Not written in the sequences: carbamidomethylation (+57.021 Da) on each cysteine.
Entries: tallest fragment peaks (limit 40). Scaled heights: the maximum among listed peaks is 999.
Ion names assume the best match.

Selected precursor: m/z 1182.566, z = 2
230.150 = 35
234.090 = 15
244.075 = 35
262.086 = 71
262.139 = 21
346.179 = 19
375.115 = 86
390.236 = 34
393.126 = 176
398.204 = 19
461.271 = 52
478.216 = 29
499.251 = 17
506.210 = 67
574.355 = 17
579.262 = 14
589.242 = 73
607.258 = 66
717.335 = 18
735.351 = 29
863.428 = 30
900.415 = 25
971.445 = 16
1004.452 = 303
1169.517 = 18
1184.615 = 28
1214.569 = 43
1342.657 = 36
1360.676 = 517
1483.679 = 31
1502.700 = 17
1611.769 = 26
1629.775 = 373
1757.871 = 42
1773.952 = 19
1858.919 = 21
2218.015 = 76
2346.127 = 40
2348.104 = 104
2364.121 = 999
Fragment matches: internal-TK at 230.150, a2 at 234.090, b2-H2O at 244.075, b2 at 262.086, y2 at 262.139, internal-TML at 346.179, b3-H2O at 375.115, y3 at 390.236, b3 at 393.126, internal-KPGD at 398.204, y4 at 461.271, a4 at 478.216, b4 at 506.210, y5 at 574.355, a5 at 579.262, b5-H2O at 589.242, b5 at 607.258, b6-H2O at 717.335, b6 at 735.351, y7 at 863.428, b9 at 1004.452, y12-H2O at 1342.657, y12 at 1360.676, b14-H2O at 1483.679, y15-H2O at 1611.769, y15 at 1629.775, y16 at 1757.871, y17 at 1858.919, b20 at 2218.015, precursor at 2364.121
Peptide call: CTMLTKPGDPGETICEIAKDK [99%]
Modifications: only the fixed ones; Elemental formula: C98H166N26O35S3; Backbone bonds with an ion: 12 of 20; Protein match: UspA domain-containing protein (NEMVEDRAFT_v1g240837, A7RUT2); Protein positions: 95-115; Protein's organism: Nematostella vectensis; Neutral mass: 2363.117 Da

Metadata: The sample under study is from Nematostella vectensis. Digestion: trypsin. Instrument: Q Exactive. Where isotope peaks gave a fragment's charge, it was converted to its singly charged m/z.